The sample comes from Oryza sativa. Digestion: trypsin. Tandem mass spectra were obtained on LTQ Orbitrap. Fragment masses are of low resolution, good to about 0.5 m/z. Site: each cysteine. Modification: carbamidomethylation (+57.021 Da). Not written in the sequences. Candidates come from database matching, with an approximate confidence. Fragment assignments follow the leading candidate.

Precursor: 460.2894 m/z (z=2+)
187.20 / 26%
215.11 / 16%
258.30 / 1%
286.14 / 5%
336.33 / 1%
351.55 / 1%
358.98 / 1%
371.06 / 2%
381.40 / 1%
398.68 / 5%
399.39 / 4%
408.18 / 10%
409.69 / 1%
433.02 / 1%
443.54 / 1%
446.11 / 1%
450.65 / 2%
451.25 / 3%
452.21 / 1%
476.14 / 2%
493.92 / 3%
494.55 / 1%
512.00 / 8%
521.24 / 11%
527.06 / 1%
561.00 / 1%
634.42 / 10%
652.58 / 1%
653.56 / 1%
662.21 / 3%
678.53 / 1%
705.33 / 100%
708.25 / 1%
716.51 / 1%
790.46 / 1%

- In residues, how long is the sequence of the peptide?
  9 amino acid residues.

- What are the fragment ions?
  408.18 [y4], 521.24 [y5], 634.42 [y6], 705.33 [y7], 215.11 [b2], 286.14 [b3], 399.39 [b4], 187.20 [a2], 451.25 [parent-H2O^2+]

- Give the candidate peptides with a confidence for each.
  TIAILGFGK
Confidence in the match: 0.99
Lower-ranked matches: -